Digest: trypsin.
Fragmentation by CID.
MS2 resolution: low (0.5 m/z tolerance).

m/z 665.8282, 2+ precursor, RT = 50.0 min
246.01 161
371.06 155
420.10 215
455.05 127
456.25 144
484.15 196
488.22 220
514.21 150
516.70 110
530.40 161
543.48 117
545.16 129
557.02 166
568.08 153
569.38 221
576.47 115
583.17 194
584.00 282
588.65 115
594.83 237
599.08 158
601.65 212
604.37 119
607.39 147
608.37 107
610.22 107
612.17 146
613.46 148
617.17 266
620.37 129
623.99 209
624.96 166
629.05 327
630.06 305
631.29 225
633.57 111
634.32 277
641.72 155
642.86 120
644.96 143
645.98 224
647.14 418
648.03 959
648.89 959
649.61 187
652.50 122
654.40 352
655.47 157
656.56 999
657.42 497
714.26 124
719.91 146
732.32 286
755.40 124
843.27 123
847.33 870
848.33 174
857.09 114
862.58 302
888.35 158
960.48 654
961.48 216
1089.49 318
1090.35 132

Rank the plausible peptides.
* AGIEIDDEELAR: 99%

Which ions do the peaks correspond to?
y2 (246.01), y4 (488.22), y5 (617.17), y6 (732.32), y7 (847.33), y8 (960.48), y9 (1089.49), b4 (371.06), b5 (484.15), b7 (714.26), b8 (843.27), a5 (456.25), precursor-H2O++ (656.56), y7 13C (848.33), y8 13C (961.48), y9 13C (1090.35)

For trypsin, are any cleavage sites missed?
None present.